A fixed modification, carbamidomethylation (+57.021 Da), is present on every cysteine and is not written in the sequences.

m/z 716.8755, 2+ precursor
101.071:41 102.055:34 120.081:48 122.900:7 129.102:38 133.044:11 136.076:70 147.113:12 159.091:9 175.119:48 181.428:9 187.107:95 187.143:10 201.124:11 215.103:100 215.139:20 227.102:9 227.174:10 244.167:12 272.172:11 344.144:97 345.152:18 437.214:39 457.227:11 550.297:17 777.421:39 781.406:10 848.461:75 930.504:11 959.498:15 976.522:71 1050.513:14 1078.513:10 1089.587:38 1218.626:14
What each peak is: 175.119 is y1 +R, 437.214 is y3 +FD, 550.297 is y4 +L, 777.421 is y6 +NL, 848.461 is y7 +A, 976.522 is y8 +Q, 1089.587 is y9 +I, 215.103 is b2 +DV, 344.144 is b3 +E, 457.227 is b4 +I, 959.498 is y8-17, 187.107 is a2, 227.174 is LL internal, 101.071 is immonium Q, 102.055 is immonium E, 120.081 is immonium F
Putative peptide: DVEIQANLLFDR (confidence 99%)
Formula: C63H101N17O21
Theoretical neutral mass: 1431.7358 Da
Precursor error: +0.5 ppm
Share of listed intensity explained: 72%
Bonds covered: 8 of 11
Protein's organism: Homo sapiens
Measured neutral mass: 1431.736 Da
Stretches of unproven order: D1-V2, N7-L8, F10-D11

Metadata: Sample: Homo sapiens. Digestion protease: trypsin. The experiment used HCD for fragmentation.